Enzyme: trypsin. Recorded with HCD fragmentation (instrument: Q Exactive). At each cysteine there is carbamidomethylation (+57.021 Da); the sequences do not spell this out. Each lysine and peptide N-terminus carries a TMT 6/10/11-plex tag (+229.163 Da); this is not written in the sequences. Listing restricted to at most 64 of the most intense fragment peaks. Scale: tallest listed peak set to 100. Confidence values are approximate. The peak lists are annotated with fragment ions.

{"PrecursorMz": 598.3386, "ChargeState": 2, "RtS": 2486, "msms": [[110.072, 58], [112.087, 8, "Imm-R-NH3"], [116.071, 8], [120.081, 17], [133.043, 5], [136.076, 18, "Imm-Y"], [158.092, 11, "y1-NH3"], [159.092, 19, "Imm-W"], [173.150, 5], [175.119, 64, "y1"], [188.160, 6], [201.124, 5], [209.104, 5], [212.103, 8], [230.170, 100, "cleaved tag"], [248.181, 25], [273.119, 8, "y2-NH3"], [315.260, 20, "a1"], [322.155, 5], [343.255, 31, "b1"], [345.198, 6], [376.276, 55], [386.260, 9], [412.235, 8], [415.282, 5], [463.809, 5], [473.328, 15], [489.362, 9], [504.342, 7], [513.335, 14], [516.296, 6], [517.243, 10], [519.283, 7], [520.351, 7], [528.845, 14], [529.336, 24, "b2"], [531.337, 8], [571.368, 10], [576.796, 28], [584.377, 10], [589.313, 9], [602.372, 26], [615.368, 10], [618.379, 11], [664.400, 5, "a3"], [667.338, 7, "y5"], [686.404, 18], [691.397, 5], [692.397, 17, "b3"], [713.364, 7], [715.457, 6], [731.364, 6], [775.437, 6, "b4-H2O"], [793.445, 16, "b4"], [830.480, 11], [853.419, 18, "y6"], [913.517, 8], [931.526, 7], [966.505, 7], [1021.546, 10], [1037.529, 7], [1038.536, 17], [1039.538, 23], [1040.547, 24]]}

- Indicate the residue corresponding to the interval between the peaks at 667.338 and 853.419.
  gap=186.081; residue=tryptophan (W); residue mass=186.079

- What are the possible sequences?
  LWYTLDR
Probability: 98%
Next best: none

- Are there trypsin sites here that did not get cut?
  Count: 0.

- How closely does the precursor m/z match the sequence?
  With a calculated m/z of 598.3373, the error comes to +2.2 ppm.

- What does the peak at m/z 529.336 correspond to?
  Peak at m/z 529.336, assigned b2: the first 2 residues (LW), charge 1+.

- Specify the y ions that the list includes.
  y1, y5 and y6.